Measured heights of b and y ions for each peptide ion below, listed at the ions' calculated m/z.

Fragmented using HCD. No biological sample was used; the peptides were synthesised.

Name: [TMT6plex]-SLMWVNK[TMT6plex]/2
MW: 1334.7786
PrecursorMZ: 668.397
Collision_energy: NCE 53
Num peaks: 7
317.20 100 b1
376.28 12 y1
430.29 70 b2
490.32 14 y2
561.33 39 b3
589.39 6 y3
747.41 4 b4

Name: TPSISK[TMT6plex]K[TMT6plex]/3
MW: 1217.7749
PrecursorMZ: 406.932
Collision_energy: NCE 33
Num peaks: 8
199.11 7 b2
286.14 1 b3
367.27 7 y2++
376.28 9 y1
410.79 53 y3++
467.33 31 y4++
510.84 100 y5++
559.37 14 y6++

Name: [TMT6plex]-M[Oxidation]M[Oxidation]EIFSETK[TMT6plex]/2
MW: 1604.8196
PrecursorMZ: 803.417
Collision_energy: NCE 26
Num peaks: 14
376.28 53 y1
377.21 45 b1
477.32 100 y2
524.24 10 b2
606.37 35 y3
653.28 27 b3
693.40 70 y4
766.37 43 b4
840.47 95 y5
913.44 21 b5
953.55 66 y6
1082.59 33 y7
1129.51 45 b7
1229.63 27 y8

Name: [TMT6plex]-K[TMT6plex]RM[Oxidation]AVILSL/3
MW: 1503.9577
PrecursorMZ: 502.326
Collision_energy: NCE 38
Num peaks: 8
132.10 61 y1
219.13 76 y2
332.22 3 y3
372.27 3 b2++
530.84 86 b5++
587.38 100 b6++
643.92 35 b7++
687.44 11 b8++

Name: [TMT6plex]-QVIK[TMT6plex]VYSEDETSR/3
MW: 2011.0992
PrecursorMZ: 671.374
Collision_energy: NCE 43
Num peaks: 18
175.12 70 y1
262.15 11 y2
358.23 100 b1
363.20 25 y3
457.30 61 b2
464.32 30 b4++
492.24 47 y4
513.86 11 b5++
570.38 28 b3
595.39 6 b6++
607.27 13 y5
638.91 3 b7++
703.43 2 b8++
736.31 2 y6
760.94 5 b9++
823.34 9 y7
986.41 9 y8
1085.47 6 y9

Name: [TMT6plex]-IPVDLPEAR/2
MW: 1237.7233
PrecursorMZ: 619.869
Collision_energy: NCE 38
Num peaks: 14
175.12 26 y1
246.16 65 y2
343.25 100 b1
440.31 2 b2
448.75 2 y8++
472.25 9 y4
539.38 2 b3
585.34 62 y5
654.40 27 b4
700.36 4 y6
767.49 7 b5
799.43 2 y7
896.48 45 y8
993.58 3 b7

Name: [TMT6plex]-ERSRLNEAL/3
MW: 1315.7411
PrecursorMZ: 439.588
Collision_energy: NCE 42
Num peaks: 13
132.10 100 y1
203.14 18 y2
258.16 24 b2++
301.68 8 b3++
359.21 32 b1
379.73 21 b4++
436.27 34 b5++
493.29 47 b6++
557.81 37 b7++
559.31 3 y5
593.33 3 b8++
602.35 13 b3
802.44 5 y7

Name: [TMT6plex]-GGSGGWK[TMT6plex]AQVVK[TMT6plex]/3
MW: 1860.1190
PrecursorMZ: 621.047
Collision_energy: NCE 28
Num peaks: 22
287.19 10 b1
344.21 8 b2
376.28 100 y1
431.25 10 b3
475.34 67 y2
488.27 9 b4
544.82 61 b7++
565.89 22 y6++
574.41 43 y3
580.33 42 b8++
644.36 91 b9++
658.93 7 y7++
687.44 8 y8++
693.90 62 b10++
702.47 32 y4
715.95 8 y9++
731.37 19 b6
743.43 41 b11++
759.46 7 y10++
773.51 50 y5
1088.63 5 b7
1287.72 4 b9